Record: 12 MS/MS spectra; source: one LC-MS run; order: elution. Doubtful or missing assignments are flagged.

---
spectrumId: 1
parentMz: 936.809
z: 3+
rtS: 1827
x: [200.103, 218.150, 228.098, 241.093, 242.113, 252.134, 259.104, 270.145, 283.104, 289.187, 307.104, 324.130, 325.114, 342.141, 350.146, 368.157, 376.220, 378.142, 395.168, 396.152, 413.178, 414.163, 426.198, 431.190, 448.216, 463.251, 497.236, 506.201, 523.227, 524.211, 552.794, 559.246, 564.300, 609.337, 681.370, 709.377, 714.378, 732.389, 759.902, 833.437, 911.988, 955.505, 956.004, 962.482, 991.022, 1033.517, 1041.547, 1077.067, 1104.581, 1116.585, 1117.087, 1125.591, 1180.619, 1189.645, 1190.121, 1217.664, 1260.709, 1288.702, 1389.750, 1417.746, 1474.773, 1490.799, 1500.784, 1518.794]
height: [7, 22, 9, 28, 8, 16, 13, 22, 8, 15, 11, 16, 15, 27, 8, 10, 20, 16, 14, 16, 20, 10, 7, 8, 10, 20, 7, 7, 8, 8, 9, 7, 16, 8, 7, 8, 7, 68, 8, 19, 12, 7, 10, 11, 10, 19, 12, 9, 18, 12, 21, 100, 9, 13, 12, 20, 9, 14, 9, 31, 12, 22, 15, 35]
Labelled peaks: 218.150 [y2 +AK] | 289.187 [y3 +A] | 376.220 [y4 +S] | 463.251 [y5 +S] | 564.300 [y6 +T] | 732.389 [y8 +PA] | 833.437 [y9 +T] | 962.482 [y10 +E] | 1033.517 [y11 +A] | 911.988 [y19^2] | 955.505 [y20^2 +S] | 991.022 [y21^2 +A] | 1041.547 [y22^2 +T] | 1077.067 [y23^2 +A] | 1125.591 [y24^2 +P] | 259.104 [b3 +NGS] | 431.190 [b5 +TA] | 559.246 [b6 +Q] | 714.378 [y8-18] | 1116.585 [y24-18^2] | 1117.087 [y24-17^2] | 1180.619 [y25-18^2] | 241.093 [b3-18] | 342.141 [b4-18] | 413.178 [b5-18] | 414.163 [b5-17] | 200.103 [AQ internal] | 252.134 [PAT-18 internal] | 270.145 [PAT internal] | 956.004 [y20^2 iso1]
Rank 1: NGSTAQPATASPRPASPAIAETPATSSAAK 99%
Chemical formula: C117H194N36O44
Calculated monoisotopic mass: 2807.4050 Da
Intensity explained: 57%
Cleavages seen: 17 of 29

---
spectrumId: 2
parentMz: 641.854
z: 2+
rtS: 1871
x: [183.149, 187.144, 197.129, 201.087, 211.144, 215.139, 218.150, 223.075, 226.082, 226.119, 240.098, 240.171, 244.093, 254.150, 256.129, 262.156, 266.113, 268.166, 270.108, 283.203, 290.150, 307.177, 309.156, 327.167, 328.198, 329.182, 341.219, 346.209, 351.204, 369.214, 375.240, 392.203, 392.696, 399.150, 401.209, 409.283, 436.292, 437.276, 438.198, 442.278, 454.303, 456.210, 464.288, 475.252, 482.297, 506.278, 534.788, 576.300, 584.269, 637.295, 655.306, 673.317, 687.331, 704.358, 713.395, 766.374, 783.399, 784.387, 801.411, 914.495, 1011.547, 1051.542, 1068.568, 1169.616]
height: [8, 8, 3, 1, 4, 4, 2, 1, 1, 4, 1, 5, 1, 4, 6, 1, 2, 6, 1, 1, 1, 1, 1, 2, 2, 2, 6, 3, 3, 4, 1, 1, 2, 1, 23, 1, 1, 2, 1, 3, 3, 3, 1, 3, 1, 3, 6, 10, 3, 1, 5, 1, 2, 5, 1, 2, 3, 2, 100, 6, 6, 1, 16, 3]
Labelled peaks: 218.150 [y2 +AK] | 346.209 [y3 +Q] | 475.252 [y4 +E] | 576.300 [y5 +T] | 704.358 [y6 +Q] | 801.411 [y7 +P] | 401.209 [y7^2] | 914.495 [y8 +L] | 1011.547 [y9 +P] | 506.278 [y9^2] | 1068.568 [y10 +G] | 534.788 [y10^2] | 1169.616 [y11 +T] | 215.139 [b2 +LT] | 369.214 [b4 +GP] | 482.297 [b5 +L] | 328.198 [y3-18] | 329.182 [y3-17] | 687.331 [y6-17] | 783.399 [y7-18] | 784.387 [y7-17] | 392.203 [y7-18^2] | 392.696 [y7-17^2] | 1051.542 [y10-17] | 197.129 [b2-18] | 254.150 [b3-18] | 351.204 [b4-18] | 464.288 [b5-18] | 187.144 [a2] | 341.219 [a4] | 454.303 [a5] | 183.149 [PL-28 internal] | 211.144 [PL internal] | 226.119 [PQ internal] | 256.129 [TGP internal] | 268.166 [GPL internal] | 309.156 [PQT-18 internal] | 327.167 [PQT internal] | 456.210 [PQTE internal] | 584.269 [PQTEQ internal] | 655.306 [PQTEQA internal]
Rank 1: LTGPLPQTEQAK 99%
Chemical formula: C56H95N15O19
Calculated monoisotopic mass: 1281.6929 Da
Intensity explained: 89%
Cleavages seen: 10 of 11

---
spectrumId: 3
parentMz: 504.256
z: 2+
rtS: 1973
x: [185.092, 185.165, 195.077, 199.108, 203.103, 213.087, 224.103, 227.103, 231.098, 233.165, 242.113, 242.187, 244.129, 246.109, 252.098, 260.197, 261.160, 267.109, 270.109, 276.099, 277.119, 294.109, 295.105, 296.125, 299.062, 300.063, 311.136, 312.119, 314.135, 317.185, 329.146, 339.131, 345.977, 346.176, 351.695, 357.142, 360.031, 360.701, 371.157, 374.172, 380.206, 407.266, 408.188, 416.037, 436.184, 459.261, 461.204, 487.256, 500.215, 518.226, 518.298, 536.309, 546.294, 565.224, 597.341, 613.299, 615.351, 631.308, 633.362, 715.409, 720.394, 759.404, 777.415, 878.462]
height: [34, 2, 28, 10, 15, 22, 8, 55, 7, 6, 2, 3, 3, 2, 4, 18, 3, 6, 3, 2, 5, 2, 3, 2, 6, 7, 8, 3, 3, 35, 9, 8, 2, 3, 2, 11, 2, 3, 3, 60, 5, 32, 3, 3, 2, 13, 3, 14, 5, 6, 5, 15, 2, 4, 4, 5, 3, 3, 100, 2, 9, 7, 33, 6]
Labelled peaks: 260.197 [y2 +LK] | 407.266 [y3 +F] | 536.309 [y4 +E] | 633.362 [y5 +P] | 317.185 [y5^2] | 720.394 [y6 +S] | 360.701 [y6^2] | 777.415 [y7 +G] | 878.462 [y8 +T] | 231.098 [b2 +ET] | 242.187 [y2-18] | 518.298 [y4-18] | 615.351 [y5-18] | 351.695 [y6-18^2] | 759.404 [y7-18] | 380.206 [y7-18^2] | 213.087 [b2-18] | 270.109 [b3-18] | 357.142 [b4-18] | 203.103 [a2] | 185.092 [SP internal] | 199.108 [PE-28 internal] | 224.103 [GSP-18 internal] | 227.103 [PE internal] | 233.165 [FL-28 internal] | 242.113 [GSP internal] | 246.109 [TGS internal] | 261.160 [FL internal] | 277.119 [EF internal] | 296.125 [SPE-18 internal] | 314.135 [SPE internal] | 371.157 [GSPE internal] | 374.172 [PEF internal] | 461.204 [SPEF internal] | 487.256 [PEFL internal]
Rank 1: ETGSPEFLK 99%
Chemical formula: C45H70N10O16
Calculated monoisotopic mass: 1006.4971 Da
Intensity explained: 79%
Cleavages seen: 7 of 8

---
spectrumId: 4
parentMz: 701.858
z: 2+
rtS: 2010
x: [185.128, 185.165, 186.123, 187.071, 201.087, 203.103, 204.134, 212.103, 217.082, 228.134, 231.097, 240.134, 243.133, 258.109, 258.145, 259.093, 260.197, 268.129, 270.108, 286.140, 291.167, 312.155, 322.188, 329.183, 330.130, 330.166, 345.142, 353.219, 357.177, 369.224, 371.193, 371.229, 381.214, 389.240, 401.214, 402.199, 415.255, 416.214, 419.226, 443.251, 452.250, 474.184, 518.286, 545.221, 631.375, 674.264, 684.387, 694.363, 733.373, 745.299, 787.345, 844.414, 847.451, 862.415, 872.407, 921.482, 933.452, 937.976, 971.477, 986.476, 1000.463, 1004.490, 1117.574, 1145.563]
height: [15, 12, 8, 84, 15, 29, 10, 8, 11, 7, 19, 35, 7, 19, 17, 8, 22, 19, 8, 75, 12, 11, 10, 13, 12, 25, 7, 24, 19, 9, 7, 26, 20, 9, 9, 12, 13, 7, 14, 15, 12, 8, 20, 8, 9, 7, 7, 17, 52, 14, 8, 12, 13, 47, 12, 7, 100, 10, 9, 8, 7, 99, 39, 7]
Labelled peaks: 260.197 [y2 +LK] | 389.240 [y3 +E] | 518.286 [y4 +E] | 733.373 [y7 +GSA] | 862.415 [y8 +E] | 933.452 [y9 +A] | 1004.490 [y10 +A] | 1117.574 [y11 +I] | 187.071 [b2 +EG] | 286.140 [b3 +V] | 371.229 [y3-18] | 986.476 [y10-18] | 268.129 [b3-18] | 381.214 [b4-18] | 452.250 [b5-18] | 258.145 [a3] | 185.128 [IA internal] | 201.087 [AE internal] | 231.097 [EE-28 internal] | 243.133 [EL internal] | 258.109 [AEG internal] | 259.093 [EE internal] | 330.130 [AEE internal] | 345.142 [AEGS internal]
Rank 1: EGVIAAEGSAEELK 99%
Chemical formula: C59H99N15O24
Calculated monoisotopic mass: 1401.6987 Da
Intensity explained: 61%
Cleavages seen: 9 of 13

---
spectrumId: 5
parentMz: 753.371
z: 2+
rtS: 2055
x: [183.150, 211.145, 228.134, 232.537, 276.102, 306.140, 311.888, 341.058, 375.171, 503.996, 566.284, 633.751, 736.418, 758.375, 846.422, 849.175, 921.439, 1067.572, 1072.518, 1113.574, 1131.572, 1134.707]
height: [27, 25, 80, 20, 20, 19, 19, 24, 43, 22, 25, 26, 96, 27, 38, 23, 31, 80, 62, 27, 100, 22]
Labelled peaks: 921.439 [y9] | 1131.572 [y11 +PL] | 566.284 [y11^2] | 228.134 [b3 +VAG] | 375.171 [b4 +M[Oxidation]] | 1067.572 [y11-64] | 1113.574 [y11-18] | 276.102 [AGM[Oxidation] internal]
Rank 1: VAGM[Oxidation]PLVEAAM[Oxidation]EGAK 60%; or something unlisted 40%

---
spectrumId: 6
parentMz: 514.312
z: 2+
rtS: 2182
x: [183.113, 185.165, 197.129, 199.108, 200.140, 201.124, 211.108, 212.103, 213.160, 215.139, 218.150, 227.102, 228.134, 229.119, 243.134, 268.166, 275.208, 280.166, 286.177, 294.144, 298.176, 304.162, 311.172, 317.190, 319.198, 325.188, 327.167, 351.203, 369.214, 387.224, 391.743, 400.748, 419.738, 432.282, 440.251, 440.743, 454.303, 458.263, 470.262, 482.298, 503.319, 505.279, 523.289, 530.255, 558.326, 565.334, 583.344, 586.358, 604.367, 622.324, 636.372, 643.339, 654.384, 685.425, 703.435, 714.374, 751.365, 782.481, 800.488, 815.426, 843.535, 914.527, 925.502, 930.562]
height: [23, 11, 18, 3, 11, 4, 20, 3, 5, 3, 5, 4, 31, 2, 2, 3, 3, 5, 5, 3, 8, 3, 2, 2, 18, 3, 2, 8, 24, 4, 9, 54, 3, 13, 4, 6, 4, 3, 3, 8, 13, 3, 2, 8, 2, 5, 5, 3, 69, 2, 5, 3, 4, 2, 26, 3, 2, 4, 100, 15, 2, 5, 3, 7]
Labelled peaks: 218.150 [y2 +AK] | 319.198 [y3 +T] | 432.282 [y4 +I] | 503.319 [y5 +A] | 604.367 [y6 +T] | 703.435 [y7 +V] | 800.488 [y8 +P] | 400.748 [y8^2] | 914.527 [y9 +N] | 228.134 [b2 +IN] | 325.188 [b3 +P] | 201.124 [y2-17] | 586.358 [y6-18] | 685.425 [y7-18] | 782.481 [y8-18] | 391.743 [y8-18^2] | 211.108 [b2-17] | 200.140 [a2] | 197.129 [PV internal] | 212.103 [NP internal] | 215.139 [IT internal] | 268.166 [TAI-18 internal] | 280.166 [PVT-18 internal] | 286.177 [TAI internal] | 298.176 [PVT internal] | 311.172 [NPV internal] | 369.214 [PVTA internal] | 387.224 [TAIT internal] | 482.298 [PVTAI internal] | 583.344 [PVTAIT internal]
Rank 1: INPVTAITAK 99%
Chemical formula: C46H82N12O14
Calculated monoisotopic mass: 1026.6073 Da
Intensity explained: 75%
Cleavages seen: 8 of 9

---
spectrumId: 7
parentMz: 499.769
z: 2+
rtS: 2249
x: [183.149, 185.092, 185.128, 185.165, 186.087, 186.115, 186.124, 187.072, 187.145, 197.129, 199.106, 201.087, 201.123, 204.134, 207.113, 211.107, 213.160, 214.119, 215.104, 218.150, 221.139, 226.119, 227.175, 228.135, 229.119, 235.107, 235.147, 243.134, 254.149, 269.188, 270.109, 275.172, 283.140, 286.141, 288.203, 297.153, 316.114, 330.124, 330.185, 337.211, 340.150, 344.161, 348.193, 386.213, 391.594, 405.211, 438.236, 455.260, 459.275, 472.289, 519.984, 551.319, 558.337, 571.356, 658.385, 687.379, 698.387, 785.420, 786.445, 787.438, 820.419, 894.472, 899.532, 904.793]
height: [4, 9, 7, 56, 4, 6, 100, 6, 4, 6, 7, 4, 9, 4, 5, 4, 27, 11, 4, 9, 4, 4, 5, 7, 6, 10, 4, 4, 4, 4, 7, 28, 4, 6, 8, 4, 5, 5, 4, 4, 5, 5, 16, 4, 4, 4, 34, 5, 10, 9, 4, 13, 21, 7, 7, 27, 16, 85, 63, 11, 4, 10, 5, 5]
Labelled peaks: 218.150 [y2 +AK] | 275.172 [y3 +G] | 438.236 [y4 +Y] | 551.319 [y5 +L] | 698.387 [y6 +F] | 785.420 [y7 +S] | 214.119 [b2 +NV] | 201.123 [y2-17] | 211.107 [y4-17^2] | 283.140 [b3-18] | 186.124 [a2] | 348.193 [SFL internal] | 405.211 [LYGA internal]
Rank 1: NVSFLYGAK 99%
Chemical formula: C47H71N11O13
Calculated monoisotopic mass: 997.5233 Da
Intensity explained: 42%
Cleavages seen: 6 of 8

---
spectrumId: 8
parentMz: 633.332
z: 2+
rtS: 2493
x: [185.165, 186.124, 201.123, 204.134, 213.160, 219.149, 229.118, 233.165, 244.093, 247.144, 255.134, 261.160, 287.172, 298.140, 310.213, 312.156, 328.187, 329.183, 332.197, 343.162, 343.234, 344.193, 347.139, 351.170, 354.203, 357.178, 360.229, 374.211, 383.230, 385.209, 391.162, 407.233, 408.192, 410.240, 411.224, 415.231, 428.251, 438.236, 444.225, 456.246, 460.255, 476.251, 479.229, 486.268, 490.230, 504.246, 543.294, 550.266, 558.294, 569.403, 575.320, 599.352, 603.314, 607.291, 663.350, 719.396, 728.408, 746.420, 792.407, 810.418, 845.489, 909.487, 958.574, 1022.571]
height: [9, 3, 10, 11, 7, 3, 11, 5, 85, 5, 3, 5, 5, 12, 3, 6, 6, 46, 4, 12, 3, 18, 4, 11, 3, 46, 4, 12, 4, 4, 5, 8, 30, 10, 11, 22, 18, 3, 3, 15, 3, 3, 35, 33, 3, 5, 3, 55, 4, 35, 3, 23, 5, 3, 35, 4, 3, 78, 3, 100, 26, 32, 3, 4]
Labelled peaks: 204.134 [y2 +GK] | 351.170 [y3 +M[Oxidation]] | 408.192 [y4 +G] | 479.229 [y5 +A] | 550.266 [y6 +A] | 663.350 [y7 +I] | 810.418 [y8 +F] | 909.487 [y9 +V] | 1022.571 [y10 +L] | 244.093 [b3 +GAD] | 357.178 [b4 +L] | 456.246 [b5 +V] | 603.314 [b6 +F] | 186.124 [y2-18] | 287.172 [y3-64] | 344.193 [y4-64] | 391.162 [y4-17] | 415.231 [y5-64] | 486.268 [y6-64] | 599.352 [y7-64] | 746.420 [y8-64] | 845.489 [y9-64] | 958.574 [y10-64] | 438.236 [b5-18] | 329.183 [a4] | 428.251 [a5] | 575.320 [a6] | 185.165 [LV-28 internal] | 201.123 [DL-28 internal] | 213.160 [LV internal] | 219.149 [VF-28 internal] | 229.118 [DL internal] | 233.165 [FI-28 internal] | 247.144 [VF internal] | 261.160 [FI internal] | 328.187 [DLV internal] | 332.197 [FIA internal] | 347.139 [AAGM[Oxidation] internal] | 360.229 [LVF internal]
Rank 1: GADLVFIAAGM[Oxidation]GK 99%
Chemical formula: C56H92N14O17S
Calculated monoisotopic mass: 1264.6486 Da
Intensity explained: 84%
Cleavages seen: 9 of 12

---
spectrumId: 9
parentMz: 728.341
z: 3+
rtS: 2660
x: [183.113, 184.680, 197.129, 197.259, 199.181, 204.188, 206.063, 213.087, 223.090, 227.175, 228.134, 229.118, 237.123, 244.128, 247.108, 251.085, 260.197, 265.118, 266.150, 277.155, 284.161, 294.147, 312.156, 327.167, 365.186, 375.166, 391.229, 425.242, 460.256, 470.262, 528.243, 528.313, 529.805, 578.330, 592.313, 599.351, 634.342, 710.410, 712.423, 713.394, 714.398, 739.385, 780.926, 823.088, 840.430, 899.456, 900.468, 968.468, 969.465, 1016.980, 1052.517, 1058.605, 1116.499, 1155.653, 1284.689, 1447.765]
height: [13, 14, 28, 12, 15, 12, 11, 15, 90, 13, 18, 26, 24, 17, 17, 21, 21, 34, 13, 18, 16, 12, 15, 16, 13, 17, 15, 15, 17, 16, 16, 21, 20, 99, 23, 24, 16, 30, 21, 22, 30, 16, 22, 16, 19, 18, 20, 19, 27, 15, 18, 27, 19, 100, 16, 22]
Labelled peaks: 294.147 [y2 +M[Oxidation]K] | 365.186 [y3 +A] | 592.313 [y6 +GGL] | 739.385 [y7 +F] | 840.430 [y8 +T] | 1116.499 [y10 +EM[Oxidation]] | 460.256 [y4-18] | 528.313 [y6-64] | 969.465 [y9-18] | 1052.517 [y10-64] | 375.166 [b4-18]
Rank 1: AGYTYLDPVSEM[Oxidation]TFGGLAM[Oxidation]K 90%
Chemical formula: C97H147N21O32S2
Calculated monoisotopic mass: 2181.9962 Da
Intensity explained: 16%
Cleavages seen: 6 of 19

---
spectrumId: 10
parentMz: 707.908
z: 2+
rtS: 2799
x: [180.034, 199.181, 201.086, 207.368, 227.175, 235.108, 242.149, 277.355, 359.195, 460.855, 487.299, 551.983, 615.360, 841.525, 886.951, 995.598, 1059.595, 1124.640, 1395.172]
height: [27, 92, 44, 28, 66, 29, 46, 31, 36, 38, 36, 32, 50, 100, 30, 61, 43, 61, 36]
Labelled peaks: 487.299 [y5] | 615.360 [y6 +Q] | 841.525 [y8 +LL] | 1059.595 [y10 +AM[Oxidation]] | 227.175 [b2 +LI] | 995.598 [y10-64] | 1124.640 [y11-64] | 199.181 [a2] | 201.086 [EA internal] | 242.149 [LQ internal]
Rank 1: LIEAM[Oxidation]LLQAAGIR 90%
Chemical formula: C62H111N17O18S
Calculated monoisotopic mass: 1413.8014 Da
Intensity explained: 68%
Cleavages seen: 5 of 12

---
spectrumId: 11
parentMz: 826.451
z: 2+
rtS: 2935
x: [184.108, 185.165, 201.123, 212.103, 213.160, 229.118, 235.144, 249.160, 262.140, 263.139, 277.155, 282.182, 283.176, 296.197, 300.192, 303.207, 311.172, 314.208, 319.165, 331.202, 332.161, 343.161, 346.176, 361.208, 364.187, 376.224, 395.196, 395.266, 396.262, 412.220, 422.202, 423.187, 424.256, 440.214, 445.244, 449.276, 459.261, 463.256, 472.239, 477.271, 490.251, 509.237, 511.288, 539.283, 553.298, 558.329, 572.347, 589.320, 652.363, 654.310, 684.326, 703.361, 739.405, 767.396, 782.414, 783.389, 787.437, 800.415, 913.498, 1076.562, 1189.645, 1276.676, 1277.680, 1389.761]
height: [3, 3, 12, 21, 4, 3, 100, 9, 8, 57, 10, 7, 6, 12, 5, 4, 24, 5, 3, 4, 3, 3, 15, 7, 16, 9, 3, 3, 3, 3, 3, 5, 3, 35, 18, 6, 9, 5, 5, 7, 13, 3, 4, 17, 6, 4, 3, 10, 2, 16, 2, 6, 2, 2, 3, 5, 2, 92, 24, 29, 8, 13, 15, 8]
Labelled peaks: 262.140 [y2 +DK] | 361.208 [y3 +V] | 490.251 [y4 +E] | 589.320 [y5 +V] | 703.361 [y6 +N] | 800.415 [y7 +P] | 913.498 [y8 +L] | 1076.562 [y9 +Y] | 1189.645 [y10 +L] | 1276.676 [y11 +S] | 1389.761 [y12 +L] | 263.139 [b2 +YV] | 376.224 [b3 +L] | 463.256 [b4 +S] | 739.405 [b6 +LY] | 472.239 [y4-18] | 783.389 [y7-17] | 445.244 [b4-18] | 558.329 [b5-18] | 235.144 [a2] | 184.108 [PN-28 internal] | 185.165 [VL-28 internal] | 201.123 [LS internal] | 212.103 [PN internal] | 213.160 [VL internal] | 229.118 [VE internal] | 249.160 [LY-28 internal] | 277.155 [LY internal] | 282.182 [VLS-18 internal] | 296.197 [LSL-18 internal] | 300.192 [VLS internal] | 311.172 [PNV internal] | 314.208 [LSL internal] | 343.161 [NVE internal] | 346.176 [SLY-18 internal] | 364.187 [SLY internal] | 424.256 [LPNV internal] | 440.214 [PNVE internal] | 477.271 [LSLY internal] | 539.283 [PNVEV internal] | 654.310 [PNVEVD internal] | 1277.680 [y11 iso1]
Rank 1: YVLSLYLPNVEVDK 99%
Chemical formula: C78H122N16O23
Calculated monoisotopic mass: 1650.8869 Da
Intensity explained: 89%
Cleavages seen: 11 of 13

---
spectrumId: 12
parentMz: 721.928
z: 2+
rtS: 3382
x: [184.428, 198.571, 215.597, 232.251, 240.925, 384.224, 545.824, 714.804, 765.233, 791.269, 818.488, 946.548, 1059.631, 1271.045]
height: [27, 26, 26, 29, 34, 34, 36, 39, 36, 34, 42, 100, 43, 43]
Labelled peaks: 818.488 [y7] | 946.548 [y8 +Q] | 1059.631 [y9 +I] | 384.224 [b4]
Rank 1: AAQLIQQLLAFAR 90%
Chemical formula: C66H111N19O17
Calculated monoisotopic mass: 1441.8405 Da
Intensity explained: 40%
Cleavages seen: 3 of 12

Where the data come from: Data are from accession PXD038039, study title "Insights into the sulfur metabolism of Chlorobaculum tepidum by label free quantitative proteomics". The sample comes from Chlorobaculum tepidum TLS. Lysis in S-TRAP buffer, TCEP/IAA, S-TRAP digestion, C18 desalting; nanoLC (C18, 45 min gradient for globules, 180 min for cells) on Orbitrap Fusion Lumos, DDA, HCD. The sample: material: extracellular sulfur globules; time: 40 hours post incubation. Proteolysis was carried out with trypsin. Precursor fragmentation: HCD.